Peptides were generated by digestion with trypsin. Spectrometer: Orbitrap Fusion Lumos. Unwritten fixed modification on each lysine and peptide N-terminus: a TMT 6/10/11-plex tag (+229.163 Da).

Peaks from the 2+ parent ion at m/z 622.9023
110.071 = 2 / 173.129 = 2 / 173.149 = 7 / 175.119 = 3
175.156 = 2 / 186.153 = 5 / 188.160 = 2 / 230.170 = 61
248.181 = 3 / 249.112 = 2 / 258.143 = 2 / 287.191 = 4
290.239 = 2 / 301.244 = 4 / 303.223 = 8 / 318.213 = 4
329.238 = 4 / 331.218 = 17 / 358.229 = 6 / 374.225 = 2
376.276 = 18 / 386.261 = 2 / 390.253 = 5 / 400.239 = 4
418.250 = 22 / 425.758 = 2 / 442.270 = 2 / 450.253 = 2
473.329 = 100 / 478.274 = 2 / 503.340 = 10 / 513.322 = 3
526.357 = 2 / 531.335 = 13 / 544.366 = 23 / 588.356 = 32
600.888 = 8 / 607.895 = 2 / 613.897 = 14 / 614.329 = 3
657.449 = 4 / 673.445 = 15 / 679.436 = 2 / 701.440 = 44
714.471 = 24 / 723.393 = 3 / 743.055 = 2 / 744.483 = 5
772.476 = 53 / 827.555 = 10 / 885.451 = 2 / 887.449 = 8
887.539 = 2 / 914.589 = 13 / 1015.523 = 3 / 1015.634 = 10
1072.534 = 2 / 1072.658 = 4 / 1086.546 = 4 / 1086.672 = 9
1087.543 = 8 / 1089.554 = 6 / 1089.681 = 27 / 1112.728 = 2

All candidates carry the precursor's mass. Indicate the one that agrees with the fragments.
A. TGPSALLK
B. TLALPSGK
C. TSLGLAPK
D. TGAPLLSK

Selected: C, TSLGLAPK. The number of matched b and y ions is 3 for A, 3 for B, 13 for C and 3 for D.

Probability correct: 99%
Assigned peaks: tag ion at 230.170; internal-SLG at 258.143; a1 at 303.223; b1 at 331.218; y1 at 376.276; a2 at 390.253; b2-H2O at 400.239; b2 at 418.250; y2 at 473.329; a3 at 503.340; b3-H2O at 513.322; y3-H2O at 526.357; b3 at 531.335; y3 at 544.366; b4 at 588.356; precursor-H2O^2 at 613.897; y4 at 657.449; a5 at 673.445; b5 at 701.440; y5 at 714.471; a6 at 744.483; b6 at 772.476; y6 at 827.555; y7 at 914.589